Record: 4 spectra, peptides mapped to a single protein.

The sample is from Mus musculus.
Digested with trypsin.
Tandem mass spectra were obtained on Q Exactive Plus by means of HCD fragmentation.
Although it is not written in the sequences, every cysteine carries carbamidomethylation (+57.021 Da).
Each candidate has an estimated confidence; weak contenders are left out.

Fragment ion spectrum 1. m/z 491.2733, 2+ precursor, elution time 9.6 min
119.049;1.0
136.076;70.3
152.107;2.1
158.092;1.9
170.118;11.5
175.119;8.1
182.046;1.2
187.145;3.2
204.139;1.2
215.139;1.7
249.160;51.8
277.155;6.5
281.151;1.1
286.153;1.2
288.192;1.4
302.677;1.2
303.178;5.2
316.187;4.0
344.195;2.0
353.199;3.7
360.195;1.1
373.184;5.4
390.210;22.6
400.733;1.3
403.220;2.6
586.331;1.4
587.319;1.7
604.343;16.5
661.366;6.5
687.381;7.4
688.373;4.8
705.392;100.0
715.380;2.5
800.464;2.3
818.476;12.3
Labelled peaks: y1 +R 175.119, y3 +GA 303.178, y4 +S 390.210, y5 +K(+86.04) 604.343, y5²⁺ 302.677, y6 +T 705.392, y6²⁺ 353.199, y7 +I 818.476, b2 +YI 277.155, y1-NH3 158.092, y3-NH3 286.153, y4-NH3 373.184, y5-H2O 586.331, y5-NH3 587.319, y6-H2O 687.381, y6-H2O²⁺ 344.195, y7-H2O 800.464, y7-H2O²⁺ 400.733, b3-H2O 360.195, a2 249.160, internal-IT-CO 187.145, internal-IT 215.139, internal-TK(+86.04)-CO 288.192, internal-TK(+86.04) 316.187, internal-TK(+86.04)S 403.220, imm(Y) 136.076
Suggested sequence: YITK(+86.04)SGAR
Probability: 90%

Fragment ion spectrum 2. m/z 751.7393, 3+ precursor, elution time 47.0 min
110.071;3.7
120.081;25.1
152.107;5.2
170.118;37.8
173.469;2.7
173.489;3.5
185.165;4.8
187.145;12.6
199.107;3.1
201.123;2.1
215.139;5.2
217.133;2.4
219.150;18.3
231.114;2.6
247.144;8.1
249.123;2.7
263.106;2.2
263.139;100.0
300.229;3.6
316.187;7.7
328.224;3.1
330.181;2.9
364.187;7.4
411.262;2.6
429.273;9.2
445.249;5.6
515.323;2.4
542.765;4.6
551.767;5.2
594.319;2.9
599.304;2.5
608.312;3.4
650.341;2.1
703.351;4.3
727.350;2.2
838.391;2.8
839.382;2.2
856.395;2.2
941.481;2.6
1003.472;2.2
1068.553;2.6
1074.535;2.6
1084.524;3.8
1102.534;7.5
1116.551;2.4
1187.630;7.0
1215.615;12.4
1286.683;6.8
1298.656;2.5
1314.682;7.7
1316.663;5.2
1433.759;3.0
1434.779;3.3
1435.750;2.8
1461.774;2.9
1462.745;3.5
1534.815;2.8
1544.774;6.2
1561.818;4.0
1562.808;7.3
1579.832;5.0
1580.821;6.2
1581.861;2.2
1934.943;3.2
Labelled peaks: y2 +PF 263.139, y3 +T 364.187, b2 +VF 247.144, b6 703.351, b10 1102.534, b10²⁺ 551.767, b11 +I 1215.615, b11²⁺ 608.312, b12 +V 1314.682, b14 +FT 1562.808, y18-H2O²⁺ 1068.553, b10-H2O 1084.524, b10-H2O²⁺ 542.765, b11-H2O²⁺ 599.304, b14-H2O 1544.774, a2 219.150, a10 1074.535, a12 1286.683, internal-LT-CO 187.145, internal-PT 199.107, internal-SI 201.123, internal-LT 215.139, internal-FT-H2O 231.114, internal-FT 249.123, internal-K(+86.04)L-CO 300.229, internal-TK(+86.04) 316.187, internal-K(+86.04)L 328.224, internal-TK(+86.04)L-H2O 411.262, internal-TK(+86.04)L 429.273, imm(F) 120.081
Suggested sequence: VFEGNRPTNSIVFTK(+86.04)LTPF
Probability: 90%

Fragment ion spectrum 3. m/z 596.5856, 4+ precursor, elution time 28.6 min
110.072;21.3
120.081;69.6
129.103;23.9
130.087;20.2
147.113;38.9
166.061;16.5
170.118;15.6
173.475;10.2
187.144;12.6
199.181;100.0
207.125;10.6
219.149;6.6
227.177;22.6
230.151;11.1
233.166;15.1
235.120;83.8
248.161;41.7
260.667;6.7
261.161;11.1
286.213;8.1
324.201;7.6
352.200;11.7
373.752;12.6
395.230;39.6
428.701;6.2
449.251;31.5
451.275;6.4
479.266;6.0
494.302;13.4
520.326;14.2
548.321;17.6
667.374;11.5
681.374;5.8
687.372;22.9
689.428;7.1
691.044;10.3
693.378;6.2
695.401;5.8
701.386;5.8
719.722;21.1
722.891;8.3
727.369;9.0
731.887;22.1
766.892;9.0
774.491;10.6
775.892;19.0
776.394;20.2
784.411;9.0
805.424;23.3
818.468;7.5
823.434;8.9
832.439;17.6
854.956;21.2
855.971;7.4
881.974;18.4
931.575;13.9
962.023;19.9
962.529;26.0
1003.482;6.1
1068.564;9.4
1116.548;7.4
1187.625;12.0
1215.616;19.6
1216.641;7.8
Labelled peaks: y1 +K 147.113, y2 +T 248.161, y3 +F 395.230, y4 +V 494.302, y12²⁺ 667.374, y13²⁺ +E 731.887, y14²⁺ +F 805.424, y15²⁺ +V 854.956, y16²⁺ +K(+86.04) 962.023, y17³⁺ +H 687.372, y18³⁺ +P 719.722, b2 +LL 227.177, b6 774.491, y1-H2O 129.103, y1-NH3 130.087, y2-H2O 230.151, y13-H2O²⁺ 722.891, a2 199.181, internal-PH-CO 207.125, internal-PH 235.120, internal-HK(+86.04) 352.200, internal-PHK(+86.04) 449.251, internal-PHK(+86.04)V 548.321, imm(H) 110.072, imm(F) 120.081, y16²⁺ 13C 962.529
Suggested sequence: LLPHK(+86.04)VFEGNRPTNSIVFTK
Probability: 90%

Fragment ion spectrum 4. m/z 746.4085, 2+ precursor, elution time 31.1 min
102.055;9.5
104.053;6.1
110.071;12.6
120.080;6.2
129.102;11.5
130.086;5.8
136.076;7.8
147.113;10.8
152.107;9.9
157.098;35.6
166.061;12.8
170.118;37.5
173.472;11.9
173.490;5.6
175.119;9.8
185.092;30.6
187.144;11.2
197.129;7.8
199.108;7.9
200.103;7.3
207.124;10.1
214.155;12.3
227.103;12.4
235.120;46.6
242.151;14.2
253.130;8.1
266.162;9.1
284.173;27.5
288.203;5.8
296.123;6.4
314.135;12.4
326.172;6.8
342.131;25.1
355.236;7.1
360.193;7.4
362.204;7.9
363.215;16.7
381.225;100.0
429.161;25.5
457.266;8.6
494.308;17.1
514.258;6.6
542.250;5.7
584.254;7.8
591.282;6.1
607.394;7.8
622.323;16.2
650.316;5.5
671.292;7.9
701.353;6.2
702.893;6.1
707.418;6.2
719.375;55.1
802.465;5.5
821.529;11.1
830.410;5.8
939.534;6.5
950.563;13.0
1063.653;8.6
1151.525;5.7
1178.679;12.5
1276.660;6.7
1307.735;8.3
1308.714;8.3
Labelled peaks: y1 +K 147.113, y2 +H 284.173, y3 +P 381.225, y4 +L 494.308, y5 +L 607.394, y6 +K(+86.04) 821.529, y7 +E 950.563, y8 +L 1063.653, y9 +D 1178.679, y10 +E 1307.735, y11²⁺ +P 702.893, b2 +SP 185.092, b3 +E 314.135, b4 +D 429.161, b5 +L 542.250, b6 +E 671.292, y1-H2O 129.102, y1-NH3 130.086, y2-H2O 266.162, y3-H2O 363.215, b3-H2O 296.123, a2 157.098, internal-PE-CO 199.108, internal-PH-CO 207.124, internal-PE 227.103, internal-PH 235.120, internal-PED 342.131, internal-LEK(+86.04) 457.266, internal-PEDLE 584.254, imm(E) 102.055, imm(H) 110.071
Suggested sequence: SPEDLEK(+86.04)LLPHK
Probability: 90%

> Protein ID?
Glucose-6-phosphate isomerase (Gpi, P06745).

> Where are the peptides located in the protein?
YITKSGAR (363-370), SPEDLEKLLPHK (455-466), LLPHKVFEGNRPTNSIVFTK (462-481), VFEGNRPTNSIVFTKLTPF (467-485).

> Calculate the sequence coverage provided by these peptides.
A total of 39 of 558 residues (7%).